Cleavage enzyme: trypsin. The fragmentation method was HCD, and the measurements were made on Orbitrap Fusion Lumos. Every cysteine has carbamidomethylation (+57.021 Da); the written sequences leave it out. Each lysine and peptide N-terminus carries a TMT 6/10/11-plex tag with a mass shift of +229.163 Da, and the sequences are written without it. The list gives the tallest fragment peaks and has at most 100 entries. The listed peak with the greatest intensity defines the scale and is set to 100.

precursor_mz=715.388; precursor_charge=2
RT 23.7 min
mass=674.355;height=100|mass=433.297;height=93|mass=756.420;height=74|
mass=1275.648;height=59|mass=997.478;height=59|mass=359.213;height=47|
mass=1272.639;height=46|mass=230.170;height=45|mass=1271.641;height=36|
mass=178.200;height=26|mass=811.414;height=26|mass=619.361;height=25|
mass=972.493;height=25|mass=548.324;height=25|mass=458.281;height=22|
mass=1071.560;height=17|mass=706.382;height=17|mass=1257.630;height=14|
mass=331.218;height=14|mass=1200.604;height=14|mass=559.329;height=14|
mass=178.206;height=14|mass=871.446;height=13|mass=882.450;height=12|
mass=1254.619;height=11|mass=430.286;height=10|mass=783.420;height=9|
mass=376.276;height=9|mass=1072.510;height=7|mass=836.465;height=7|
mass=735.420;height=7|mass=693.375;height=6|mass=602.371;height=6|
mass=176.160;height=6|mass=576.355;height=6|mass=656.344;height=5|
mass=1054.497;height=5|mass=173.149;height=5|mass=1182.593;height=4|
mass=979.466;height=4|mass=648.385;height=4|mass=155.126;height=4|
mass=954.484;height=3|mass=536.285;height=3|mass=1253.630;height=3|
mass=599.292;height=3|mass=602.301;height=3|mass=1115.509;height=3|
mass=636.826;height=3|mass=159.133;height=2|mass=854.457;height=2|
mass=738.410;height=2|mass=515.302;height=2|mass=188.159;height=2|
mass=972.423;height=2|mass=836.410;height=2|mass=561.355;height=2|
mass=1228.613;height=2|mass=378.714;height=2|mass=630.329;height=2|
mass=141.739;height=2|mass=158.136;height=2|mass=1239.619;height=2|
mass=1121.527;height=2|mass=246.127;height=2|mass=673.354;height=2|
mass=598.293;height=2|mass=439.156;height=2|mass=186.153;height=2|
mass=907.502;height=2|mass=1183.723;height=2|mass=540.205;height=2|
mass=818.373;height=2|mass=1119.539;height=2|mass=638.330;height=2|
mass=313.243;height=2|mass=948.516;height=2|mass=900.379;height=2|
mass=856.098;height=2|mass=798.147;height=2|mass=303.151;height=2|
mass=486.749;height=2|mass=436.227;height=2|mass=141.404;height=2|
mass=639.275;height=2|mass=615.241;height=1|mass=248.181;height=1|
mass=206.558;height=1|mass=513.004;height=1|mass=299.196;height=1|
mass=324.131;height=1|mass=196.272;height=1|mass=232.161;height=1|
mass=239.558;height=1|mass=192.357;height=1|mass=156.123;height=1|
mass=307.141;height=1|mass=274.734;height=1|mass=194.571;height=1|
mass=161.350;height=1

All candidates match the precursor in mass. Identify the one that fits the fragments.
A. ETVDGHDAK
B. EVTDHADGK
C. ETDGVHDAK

EVTDHADGK, choice B. Counting the matched b and y ions gives 11 for A, 20 for B and 5 for C.

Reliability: near certain, 99%
Annotation: cleaved tag (230.17), DHA internal (324.13), a_1 (331.22), b_1 (359.21), y_1 (376.28), y_5(2+) (378.71), a_2 (430.29), y_2 (433.30), y_6(2+) (436.23), DHAD internal (439.16), b_2 (458.28), y_7(2+) (486.75), y_8(2+) (536.29), y_3 (548.32), b_3 (559.33), y_4 (619.36), b_4-H2O (656.34), b_4 (674.36), precursor-H2O(2+) (706.38), y_5-H2O (738.41), y_5 (756.42), a_5 (783.42), b_5 (811.41), a_6 (854.46), y_6 (871.45), b_6 (882.45), y_7-H2O (954.48), y_7 (972.49), b_7-H2O (979.47), b_7 (997.48), b_8 (1054.50), y_8 (1071.56)